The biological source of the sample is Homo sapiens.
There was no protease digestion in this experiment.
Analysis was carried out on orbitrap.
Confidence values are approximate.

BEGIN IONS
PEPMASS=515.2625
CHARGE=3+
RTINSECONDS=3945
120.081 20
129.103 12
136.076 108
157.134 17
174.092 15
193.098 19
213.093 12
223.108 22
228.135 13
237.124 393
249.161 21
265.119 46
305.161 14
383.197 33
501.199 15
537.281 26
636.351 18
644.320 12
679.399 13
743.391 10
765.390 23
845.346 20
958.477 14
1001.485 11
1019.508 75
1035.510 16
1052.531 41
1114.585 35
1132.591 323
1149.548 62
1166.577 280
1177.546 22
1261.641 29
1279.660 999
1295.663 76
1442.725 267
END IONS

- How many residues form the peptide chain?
  Number of residues: 12.

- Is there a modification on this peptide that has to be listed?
  Nope.

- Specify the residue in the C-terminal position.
  F (phenylalanine).

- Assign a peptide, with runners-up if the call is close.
  TYINMREVSQRF
Probability correct: 0.99

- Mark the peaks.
  120.081 is F immonium; 136.076 is Y immonium; 228.135 is int. IN; 237.124 is a2; 265.119 is b2; 305.161 is y2-NH3; 383.197 is y6++; 537.281 is y4; 636.351 is y5; 765.390 is y6; 1035.510 is y8-NH3; 1052.531 is y8; 1149.548 is y9-NH3; 1166.577 is y9; 1261.641 is y10-H2O; 1279.660 is y10; 1442.725 is y11

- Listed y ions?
  y4, y5, y6, y8, y9, y10 and y11.

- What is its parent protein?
  Calpain-3 (CAPN3, P20807), residues 536 to 547.